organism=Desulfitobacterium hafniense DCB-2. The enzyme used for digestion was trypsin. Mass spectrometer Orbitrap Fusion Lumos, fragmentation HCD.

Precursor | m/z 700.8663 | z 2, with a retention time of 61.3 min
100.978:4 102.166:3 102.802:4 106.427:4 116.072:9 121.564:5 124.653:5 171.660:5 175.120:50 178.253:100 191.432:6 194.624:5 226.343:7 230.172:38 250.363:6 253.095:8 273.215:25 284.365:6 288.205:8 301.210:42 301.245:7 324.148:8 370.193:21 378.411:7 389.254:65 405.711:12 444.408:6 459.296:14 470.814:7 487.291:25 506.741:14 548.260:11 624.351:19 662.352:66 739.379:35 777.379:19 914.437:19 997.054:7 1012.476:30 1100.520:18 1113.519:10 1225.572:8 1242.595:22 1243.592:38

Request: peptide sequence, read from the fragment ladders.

Given a precursor m/z of 700.8663 and a charge of 2+, the neutral mass equals 1399.718 Da.

The y-ion series, read from the C-terminus, with a start of 19.018 (water plus a proton):
y1 175.120: +156.102 = R
y2 288.205: +113.085 = L/I
y3 389.254: +101.049 = T
y? 662.352: +273.098 = a gap that could be C(+57.02) + L/I, or S + W
y? 777.379: +115.027 = D
y? 914.437: +137.058 = H
y? 1100.520: +186.083 = W
Beyond the last y ion, up to the whole peptide (MH+): 300.21 = A with the terminal +229.16

b series | from N-terminus | start H+ (1.007):
b1 301.210: +300.203 = A with the terminal +229.16
b2 487.291: +186.081 = W
b3 624.351: +137.060 = H
b4 739.379: +115.028 = D
b? 1012.476: +273.097 = a gap that could be C(+57.02) + L/I, or S + W
b? 1113.519: +101.043 = T
End of the b ladder to MH+ - H2O: 269.20 = a gap that could be L/I + R

What the steps support is (tmt)-AWHD{273.097}TLR; they leave the rest open. Each L may be isoleucine.

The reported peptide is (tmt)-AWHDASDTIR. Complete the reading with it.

273.097 Da is ASD, whose residues add up to 273.096.
Total: 1399.705 Da calculated, 1399.718 Da from the precursor.

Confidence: confident
Assignments: {"175.120": "y1", "288.205": "y2", "389.254": "y3", "662.352": "y6", "777.379": "y7", "914.437": "y8", "1100.520": "y9", "301.210": "b1", "487.291": "b2", "624.351": "b3", "739.379": "b4", "405.711": "b5 2+", "1012.476": "b7", "506.741": "b7 2+", "1113.519": "b8", "548.260": "b8-H2O 2+", "273.215": "a1", "459.296": "a2", "253.095": "int HD", "324.148": "int WH", "230.172": "intact tag"}